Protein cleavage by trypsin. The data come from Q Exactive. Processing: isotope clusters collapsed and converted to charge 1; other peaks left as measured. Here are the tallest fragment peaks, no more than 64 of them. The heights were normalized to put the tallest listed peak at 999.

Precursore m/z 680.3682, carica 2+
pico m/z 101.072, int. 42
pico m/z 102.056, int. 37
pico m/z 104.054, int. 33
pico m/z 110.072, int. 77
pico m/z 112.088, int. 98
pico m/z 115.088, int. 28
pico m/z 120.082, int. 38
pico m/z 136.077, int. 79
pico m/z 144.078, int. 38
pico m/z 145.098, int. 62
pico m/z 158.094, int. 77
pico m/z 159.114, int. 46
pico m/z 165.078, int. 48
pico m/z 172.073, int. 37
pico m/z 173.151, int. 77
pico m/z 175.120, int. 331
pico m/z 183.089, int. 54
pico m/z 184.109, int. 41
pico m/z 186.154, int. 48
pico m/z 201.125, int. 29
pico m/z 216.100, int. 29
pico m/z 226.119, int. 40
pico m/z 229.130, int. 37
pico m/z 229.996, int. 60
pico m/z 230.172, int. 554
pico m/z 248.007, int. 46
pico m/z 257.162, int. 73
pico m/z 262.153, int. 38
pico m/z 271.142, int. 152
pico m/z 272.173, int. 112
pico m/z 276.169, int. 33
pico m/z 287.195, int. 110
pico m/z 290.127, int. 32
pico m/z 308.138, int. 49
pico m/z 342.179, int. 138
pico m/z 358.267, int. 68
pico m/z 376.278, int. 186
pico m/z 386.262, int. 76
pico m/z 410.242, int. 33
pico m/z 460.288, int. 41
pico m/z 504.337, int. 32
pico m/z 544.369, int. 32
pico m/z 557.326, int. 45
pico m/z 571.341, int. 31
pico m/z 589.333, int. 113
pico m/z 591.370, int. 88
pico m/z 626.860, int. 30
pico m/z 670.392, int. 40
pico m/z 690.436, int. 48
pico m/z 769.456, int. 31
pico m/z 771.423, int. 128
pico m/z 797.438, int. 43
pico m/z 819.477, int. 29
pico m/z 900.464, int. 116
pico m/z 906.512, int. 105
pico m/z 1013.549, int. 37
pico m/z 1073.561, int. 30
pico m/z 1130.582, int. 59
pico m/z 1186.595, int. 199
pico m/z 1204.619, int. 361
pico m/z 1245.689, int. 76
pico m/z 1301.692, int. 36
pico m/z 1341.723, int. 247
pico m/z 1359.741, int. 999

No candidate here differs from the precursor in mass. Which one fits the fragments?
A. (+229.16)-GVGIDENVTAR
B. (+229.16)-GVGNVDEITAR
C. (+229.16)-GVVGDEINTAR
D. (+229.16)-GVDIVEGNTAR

The answer is (+229.16)-GVGNVDEITAR, option B. Compare the matched b and y ions: 5 for A, 10 for B, 5 for C and 5 for D.

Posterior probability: 90%
Annotation: 175.120 (y(1)), 460.288 (y(4)), 589.333 (y(5)), 1073.561 (y(10)), 287.195 (b(1)), 386.262 (b(2)), 557.326 (b(4)), 771.423 (b(6)), 900.464 (b(7)), 1013.549 (b(8)), 158.094 (y(1)-NH3), 229.130 (y(2)-NH3), 358.267 (a(2)), 1359.741 (prec), 102.056 (E immonium), 112.088 (R-NH3 immonium), 230.172 (cleaved tag)